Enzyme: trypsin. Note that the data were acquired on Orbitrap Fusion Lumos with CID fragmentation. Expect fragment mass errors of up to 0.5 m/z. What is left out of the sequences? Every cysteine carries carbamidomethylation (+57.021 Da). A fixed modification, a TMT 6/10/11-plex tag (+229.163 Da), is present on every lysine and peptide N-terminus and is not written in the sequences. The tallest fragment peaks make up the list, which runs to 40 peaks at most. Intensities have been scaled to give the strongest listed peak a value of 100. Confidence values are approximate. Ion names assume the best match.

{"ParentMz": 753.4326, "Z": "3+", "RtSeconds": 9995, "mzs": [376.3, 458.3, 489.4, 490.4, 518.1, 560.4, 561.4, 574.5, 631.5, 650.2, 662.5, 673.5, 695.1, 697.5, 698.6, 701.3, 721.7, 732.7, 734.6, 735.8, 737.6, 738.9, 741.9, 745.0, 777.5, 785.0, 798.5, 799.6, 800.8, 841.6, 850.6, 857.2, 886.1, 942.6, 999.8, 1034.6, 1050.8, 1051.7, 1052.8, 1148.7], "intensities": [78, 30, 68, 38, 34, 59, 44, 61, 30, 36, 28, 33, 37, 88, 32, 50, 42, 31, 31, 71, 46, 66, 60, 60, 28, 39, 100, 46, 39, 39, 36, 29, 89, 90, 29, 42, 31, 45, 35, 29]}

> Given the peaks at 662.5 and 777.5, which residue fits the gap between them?
That is a gap of 115.0, so it matches aspartate (D) (residue mass 115.0).

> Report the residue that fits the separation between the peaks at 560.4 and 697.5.
Between the peaks lies a gap of 137.1, matching histidine (H), for which the residue mass is 137.1.

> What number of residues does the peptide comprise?
16 residues.

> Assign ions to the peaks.
376.3 [y1], 489.4 [y2], 560.4 [y3], 697.5 [y4], 798.5 [y5], 741.9 [y11^2+], 662.5 [b4], 777.5 [b5], 1034.6 [b7], 574.5 [b8^2+], 698.6 [y4 M+1], 799.6 [y5 M+1]

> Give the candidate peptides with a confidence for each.
MVTTDEQLISLTHAIK (0.99)